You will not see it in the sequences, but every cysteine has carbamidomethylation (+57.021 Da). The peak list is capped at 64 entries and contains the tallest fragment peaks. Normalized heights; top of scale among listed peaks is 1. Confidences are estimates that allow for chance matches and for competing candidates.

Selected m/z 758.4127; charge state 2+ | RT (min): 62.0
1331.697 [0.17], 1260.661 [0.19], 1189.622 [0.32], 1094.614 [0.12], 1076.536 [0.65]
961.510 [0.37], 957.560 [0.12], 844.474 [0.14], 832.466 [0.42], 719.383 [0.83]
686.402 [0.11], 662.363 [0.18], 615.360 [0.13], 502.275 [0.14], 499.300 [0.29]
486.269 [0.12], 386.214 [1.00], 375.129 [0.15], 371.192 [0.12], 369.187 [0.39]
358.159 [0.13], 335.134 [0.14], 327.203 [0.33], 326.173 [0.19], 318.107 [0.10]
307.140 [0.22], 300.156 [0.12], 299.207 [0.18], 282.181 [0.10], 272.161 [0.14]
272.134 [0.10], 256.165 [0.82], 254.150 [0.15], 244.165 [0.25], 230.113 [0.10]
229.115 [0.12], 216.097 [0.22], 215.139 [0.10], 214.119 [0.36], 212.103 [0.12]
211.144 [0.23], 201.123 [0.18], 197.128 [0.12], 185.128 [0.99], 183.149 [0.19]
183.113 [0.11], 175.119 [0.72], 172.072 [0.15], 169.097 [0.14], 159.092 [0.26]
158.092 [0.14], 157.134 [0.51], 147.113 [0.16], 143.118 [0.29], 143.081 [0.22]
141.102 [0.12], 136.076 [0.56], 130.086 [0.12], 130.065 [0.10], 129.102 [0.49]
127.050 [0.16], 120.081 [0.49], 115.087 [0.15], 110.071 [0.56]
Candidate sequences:
- IAAALDELGYIPNR, 99%
Mods: none
Molecular formula: C68H110N18O21
Precursor mass error: +1.0 ppm
Share of listed intensity explained: 63%
Protein's organism: Escherichia coli
Fragment ions: 175.119 = y1, 386.214 = y3, 499.300 = y4, 662.363 = y5, 719.383 = y6, 832.466 = y7, 961.510 = y8, 1076.536 = y9, 1189.622 = y10, 1260.661 = y11, 1331.697 = y12, 185.128 = b2, 256.165 = b3, 327.203 = b4, 158.092 = y1-NH3, 272.134 = y2-NH3, 369.187 = y3-NH3, 157.134 = a2, 299.207 = a4, 115.087 = int(AA-CO), 143.081 = int(AA), 183.149 = int(IP-CO), 211.144 = int(IP), 212.103 = int(PN), 214.119 = int(AAA), 300.156 = int(ALD), 358.159 = int(LDE), 371.192 = int(AALD), 136.076 = immonium Y

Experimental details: Sample from Escherichia coli. The peptides result from digestion with trypsin. Acquisition: HCD on Q Exactive.